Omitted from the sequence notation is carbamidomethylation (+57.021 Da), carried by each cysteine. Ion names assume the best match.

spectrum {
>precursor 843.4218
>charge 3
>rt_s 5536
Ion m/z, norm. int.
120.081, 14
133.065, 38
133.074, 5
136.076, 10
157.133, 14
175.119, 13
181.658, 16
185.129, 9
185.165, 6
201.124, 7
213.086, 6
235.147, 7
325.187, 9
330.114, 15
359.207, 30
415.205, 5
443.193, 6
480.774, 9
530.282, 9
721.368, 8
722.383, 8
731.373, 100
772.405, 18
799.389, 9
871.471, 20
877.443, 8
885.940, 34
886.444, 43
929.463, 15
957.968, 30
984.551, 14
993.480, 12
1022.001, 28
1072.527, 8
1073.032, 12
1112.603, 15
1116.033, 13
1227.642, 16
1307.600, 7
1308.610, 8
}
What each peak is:
120.081: imm(F)
157.133: a2
175.119: y1
185.129: b2
201.124: int(LS)
721.368: y5
731.373: y11^2
877.443: y14-NH3^2
885.940: y14^2
886.444: y14^2 isotope
929.463: y15^2
957.968: y16^2
993.480: y17^2
1022.001: y18^2
1072.527: y19^2
1073.032: y19^2 isotope
1116.033: y20^2
Match: ALLSTGAGSPPDPQFRPDELNW[Trp->Kynurenin]R, probability 0.85
PTMs: oxidation to kynurenine on W22
Chemical formula: C111H170N32O36
Monoisotopic mass: 2527.2456 Da
Mass error: -0.8 ppm
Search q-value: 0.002
Measured neutral mass: 2527.244 Da
Order not shown by the fragments: A1-L2, P10-D12, P13-D18, E19-W22

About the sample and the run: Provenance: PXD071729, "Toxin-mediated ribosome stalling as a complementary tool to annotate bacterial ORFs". The sample material stems from Mycobacterium tuberculosis H37Rv. Cleavage enzyme: trypsin. Note that the instrument was Orbitrap Eclipse.